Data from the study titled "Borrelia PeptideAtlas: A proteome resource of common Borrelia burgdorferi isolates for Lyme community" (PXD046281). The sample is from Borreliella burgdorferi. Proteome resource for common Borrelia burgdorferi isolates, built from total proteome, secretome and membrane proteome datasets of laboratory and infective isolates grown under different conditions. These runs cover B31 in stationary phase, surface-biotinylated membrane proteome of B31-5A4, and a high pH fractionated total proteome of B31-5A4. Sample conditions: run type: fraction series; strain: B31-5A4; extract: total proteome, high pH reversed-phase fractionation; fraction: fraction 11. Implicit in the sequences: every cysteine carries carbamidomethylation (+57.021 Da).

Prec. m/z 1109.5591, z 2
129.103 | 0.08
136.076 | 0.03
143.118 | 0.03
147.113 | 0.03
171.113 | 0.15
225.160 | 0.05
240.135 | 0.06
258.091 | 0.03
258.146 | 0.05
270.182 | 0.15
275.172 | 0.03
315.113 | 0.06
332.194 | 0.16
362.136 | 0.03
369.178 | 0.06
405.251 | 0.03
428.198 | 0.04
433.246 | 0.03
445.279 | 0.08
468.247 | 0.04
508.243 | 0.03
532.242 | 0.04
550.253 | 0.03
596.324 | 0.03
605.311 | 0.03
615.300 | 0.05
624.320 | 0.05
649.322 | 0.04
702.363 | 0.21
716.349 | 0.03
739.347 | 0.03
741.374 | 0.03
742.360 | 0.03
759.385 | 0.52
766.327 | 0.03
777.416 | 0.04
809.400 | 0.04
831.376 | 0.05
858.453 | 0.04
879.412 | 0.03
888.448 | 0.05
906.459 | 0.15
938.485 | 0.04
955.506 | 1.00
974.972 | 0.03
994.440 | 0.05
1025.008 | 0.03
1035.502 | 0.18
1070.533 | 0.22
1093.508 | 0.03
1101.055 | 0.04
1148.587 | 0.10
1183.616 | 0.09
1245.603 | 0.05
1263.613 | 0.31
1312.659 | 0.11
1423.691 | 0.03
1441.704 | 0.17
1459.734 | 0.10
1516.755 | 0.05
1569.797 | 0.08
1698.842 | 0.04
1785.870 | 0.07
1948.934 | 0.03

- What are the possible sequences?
  VAVYSEKEEIDPVGPCIGQK - 99%

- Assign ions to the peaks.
  147.11	y1
275.17	y2
332.19	y3
445.28	y4
605.31	y5
702.36	y6
759.39	y7
858.45	y8
955.51	y9
1070.53	y10
1183.62	y11
1312.66	y12
1441.70	y13
1569.80	y14
1698.84	y15
1785.87	y16
1948.93	y17
974.97	y17++
171.11	b2
270.18	b3
433.25	b4
649.32	b6
777.42	b7
906.46	b8
1035.50	b9
1148.59	b10
1263.61	b11
1459.73	b13
1516.76	b14
129.10	y1-H2O
258.15	y2-NH3
742.36	y7-NH3
938.49	y9-NH3
1423.69	y13-H2O
888.45	b8-H2O
1245.60	b11-H2O
143.12	a2
405.25	a4
1101.06	precursor-NH3++
258.09	int(PC)
315.11	int(GPC)
369.18	int(DPVG)
428.20	int(GPCI)
508.24	int(YSEK)
624.32	int(PVGPCI)
136.08	imm(Y)

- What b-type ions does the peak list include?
  b2, b3, b4, b6, b7, b8, b9, b10, b11, b13 and b14.